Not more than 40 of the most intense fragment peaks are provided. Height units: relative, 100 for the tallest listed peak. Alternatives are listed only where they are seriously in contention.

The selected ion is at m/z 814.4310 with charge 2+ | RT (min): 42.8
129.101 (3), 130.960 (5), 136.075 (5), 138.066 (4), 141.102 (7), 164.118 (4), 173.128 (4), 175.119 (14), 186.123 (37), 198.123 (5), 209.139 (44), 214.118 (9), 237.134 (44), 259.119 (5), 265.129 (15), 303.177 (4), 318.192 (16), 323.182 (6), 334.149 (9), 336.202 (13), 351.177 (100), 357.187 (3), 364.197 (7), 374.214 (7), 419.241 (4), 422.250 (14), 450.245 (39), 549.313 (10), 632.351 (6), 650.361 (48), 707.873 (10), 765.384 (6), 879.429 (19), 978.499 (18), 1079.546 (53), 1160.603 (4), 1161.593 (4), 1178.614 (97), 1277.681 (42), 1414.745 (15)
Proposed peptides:
1) [+57.0215]-GVHVVTVNDYLAQR | 0.75
Interpreted peaks:
imm. Y	136.075
y1	175.119
a2	186.123
internal-VH-CO	209.139
b2	214.118
internal-VH	237.134
y2	303.177
a3	323.182
internal-VHV	336.202
b3	351.177
y3-NH3	357.187
y3	374.214
a4	422.250
b4	450.245
b5	549.313
b6-H2O	632.351
b6	650.361
y12^2	707.873
y6	765.384
y7	879.429
b9	978.499
y9	1079.546
y10-H2O	1160.603
y10-NH3	1161.593
y10	1178.614
y11	1277.681
y12	1414.745

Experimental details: Species of origin: Escherichia coli. The digestion used trypsin. The fragmentation method was HCD, and the measurements were made on Q Exactive.